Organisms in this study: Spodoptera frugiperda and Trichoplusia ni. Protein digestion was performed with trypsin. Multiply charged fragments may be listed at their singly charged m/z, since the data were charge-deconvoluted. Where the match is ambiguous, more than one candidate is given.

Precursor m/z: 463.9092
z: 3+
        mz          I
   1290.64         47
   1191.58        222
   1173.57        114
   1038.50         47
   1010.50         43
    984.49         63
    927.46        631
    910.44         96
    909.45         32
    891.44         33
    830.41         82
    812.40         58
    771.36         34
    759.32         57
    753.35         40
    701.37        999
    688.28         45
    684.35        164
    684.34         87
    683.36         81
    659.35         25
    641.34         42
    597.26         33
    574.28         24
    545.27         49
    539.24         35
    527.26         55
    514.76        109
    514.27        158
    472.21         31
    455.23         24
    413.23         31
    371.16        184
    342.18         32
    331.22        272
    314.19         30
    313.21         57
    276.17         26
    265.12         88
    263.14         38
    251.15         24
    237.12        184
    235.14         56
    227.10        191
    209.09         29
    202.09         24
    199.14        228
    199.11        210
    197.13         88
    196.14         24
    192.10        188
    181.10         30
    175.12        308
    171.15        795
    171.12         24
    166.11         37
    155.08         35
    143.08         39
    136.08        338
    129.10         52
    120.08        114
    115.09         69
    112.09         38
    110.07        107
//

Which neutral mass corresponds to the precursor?
1388.706 Da [(m/z − 1.00728) × 3].

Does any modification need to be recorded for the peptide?
No.

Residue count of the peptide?
12 residues long.

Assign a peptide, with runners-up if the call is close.
VVYTPEPGTDRR (prob. 99%)

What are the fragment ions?
imm R-NH3 (112.09); imm Y (136.08); internal PG (155.08); y2^2+ (166.11); a2 (171.15); y1 (175.12); internal TP-H2O (181.10); internal TP (199.11); b2 (199.14); internal PE-H2O (209.09); internal PE (227.10); internal VY-CO (235.14); internal YT-CO (237.12); internal VY (263.14); internal YT (265.12); y2-H2O (313.21); y2-NH3 (314.19); y2 (331.22); y6-H2O^2+ (342.18); internal PGTD (371.16); y8-H2O^2+ (455.23); y9^2+ (514.76); internal PGTDR (527.26); y6-H2O (683.36); y6-NH3 (684.34); y6 (701.37); y7-H2O (812.40); y7 (830.41); y8-H2O (909.45); y8-NH3 (910.44); y8 (927.46); y9-H2O (1010.50); y10-H2O (1173.57); y10 (1191.58); y11 (1290.64)

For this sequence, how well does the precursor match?
Referenced to the computed m/z of 463.9089, the error is +0.7 ppm.